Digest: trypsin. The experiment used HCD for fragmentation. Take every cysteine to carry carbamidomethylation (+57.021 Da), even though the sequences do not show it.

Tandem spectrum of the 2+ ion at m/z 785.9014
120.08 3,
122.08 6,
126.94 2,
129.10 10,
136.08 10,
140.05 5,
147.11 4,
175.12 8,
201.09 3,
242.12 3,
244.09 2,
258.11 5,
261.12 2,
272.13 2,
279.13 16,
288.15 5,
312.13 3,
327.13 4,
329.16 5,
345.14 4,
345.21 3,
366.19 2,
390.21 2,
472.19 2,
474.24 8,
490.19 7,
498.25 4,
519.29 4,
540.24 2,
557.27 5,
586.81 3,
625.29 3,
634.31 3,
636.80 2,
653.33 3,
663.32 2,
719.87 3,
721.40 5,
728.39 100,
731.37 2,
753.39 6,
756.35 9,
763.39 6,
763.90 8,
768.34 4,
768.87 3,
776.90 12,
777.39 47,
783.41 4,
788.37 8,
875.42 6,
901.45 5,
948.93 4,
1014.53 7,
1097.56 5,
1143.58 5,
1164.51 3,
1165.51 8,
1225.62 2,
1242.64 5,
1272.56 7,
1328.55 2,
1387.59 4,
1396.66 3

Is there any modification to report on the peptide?
Yes. Modification list: deamidation on N1.

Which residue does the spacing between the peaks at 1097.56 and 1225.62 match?
With a residue mass of 128.06, glutamine (Q) matches the gap of 128.06.

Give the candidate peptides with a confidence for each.
N[Deamidated]GRVEIIANEQGNR
ID confidence: 0.99

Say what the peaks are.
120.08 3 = ?,
122.08 6 = ?,
126.94 2 = ?,
129.10 10 = ?,
136.08 10 = ?,
140.05 5 = ?,
147.11 4 = ?,
175.12 8 = y1,
201.09 3 = ?,
242.12 3 = ?,
244.09 2 = internal NE,
258.11 5 = internal EQ,
261.12 2 = ?,
272.13 2 = ?,
279.13 16 = ?,
288.15 5 = ?,
312.13 3 = b3-NH3,
327.13 4 = ?,
329.16 5 = b3,
345.14 4 = ?,
345.21 3 = ?,
366.19 2 = ?,
390.21 2 = ?,
472.19 2 = ?,
474.24 8 = y4,
490.19 7 = ?,
498.25 4 = ?,
519.29 4 = ?,
540.24 2 = b5-NH3,
557.27 5 = b5,
586.81 3 = ?,
625.29 3 = ?,
634.31 3 = ?,
636.80 2 = ?,
653.33 3 = b6-NH3,
663.32 2 = ?,
719.87 3 = y13-NH3++,
721.40 5 = ?,
728.39 100 = y13++,
731.37 2 = ?,
753.39 6 = ?,
756.35 9 = ?,
763.39 6 = ?,
763.90 8 = ?,
768.34 4 = ?,
768.87 3 = ?,
776.90 12 = precursor-H2O++,
777.39 47 = precursor-NH3++,
783.41 4 = ?,
788.37 8 = y7,
875.42 6 = ?,
901.45 5 = y8,
948.93 4 = ?,
1014.53 7 = y9,
1097.56 5 = b10,
1143.58 5 = y10,
1164.51 3 = ?,
1165.51 8 = ?,
1225.62 2 = b11,
1242.64 5 = y11,
1272.56 7 = ?,
1328.55 2 = ?,
1387.59 4 = ?,
1396.66 3 = b13

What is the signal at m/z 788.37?
It is y7 at m/z 788.37: the last 7 residues (ANEQGNR), charge 1+.

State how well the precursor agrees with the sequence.
Calculated m/z: 785.9002; error: +1.5 ppm.

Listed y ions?
y1, y4, y7, y8, y9, y10, y11 and y13.